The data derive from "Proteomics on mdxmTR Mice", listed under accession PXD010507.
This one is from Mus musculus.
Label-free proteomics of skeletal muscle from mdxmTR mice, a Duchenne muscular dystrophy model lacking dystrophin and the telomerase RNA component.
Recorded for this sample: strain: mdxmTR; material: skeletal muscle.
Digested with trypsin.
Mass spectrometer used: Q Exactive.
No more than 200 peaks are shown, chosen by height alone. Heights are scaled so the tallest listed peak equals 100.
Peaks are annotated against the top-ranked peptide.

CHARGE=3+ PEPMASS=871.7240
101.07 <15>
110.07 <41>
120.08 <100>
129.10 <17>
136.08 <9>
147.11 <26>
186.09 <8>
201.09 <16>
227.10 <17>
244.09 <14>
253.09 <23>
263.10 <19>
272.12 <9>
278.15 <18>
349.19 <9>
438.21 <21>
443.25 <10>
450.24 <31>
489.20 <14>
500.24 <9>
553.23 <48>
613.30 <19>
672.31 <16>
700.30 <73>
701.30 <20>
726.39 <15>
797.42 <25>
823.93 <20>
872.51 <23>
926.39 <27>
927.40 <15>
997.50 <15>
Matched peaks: 147.11 (y1 +K), 278.15 (y2 +M), 349.19 (y3 +A), 450.24 (y4 +T), 613.30 (y5 +Y), 726.39 (y6 +L), 797.42 (y7 +A), 997.50 (y9 +AE), 438.21 (b4), 553.23 (b5 +D), 700.30 (b6 +F), 926.39 (b8 +PE), 129.10 (y1-H2O), 672.31 (a6), 186.09 (internal AN), 201.09 (internal AE), 227.10 (internal PE), 244.09 (internal QD), 253.09 (internal HD), 263.10 (internal DF), 272.12 (internal AEA), 489.20 (internal DFPE), 101.07 (immonium Q), 110.07 (immonium H), 120.08 (immonium F), 136.08 (immonium Y), 701.30 (b6 M+1), 927.40 (b8 M+1)
Best candidate: [+57.0215]-GSVHDFPEFDANQDAEALYTAMK [moderate, 70%]
Precursor neutral mass: 2612.150 Da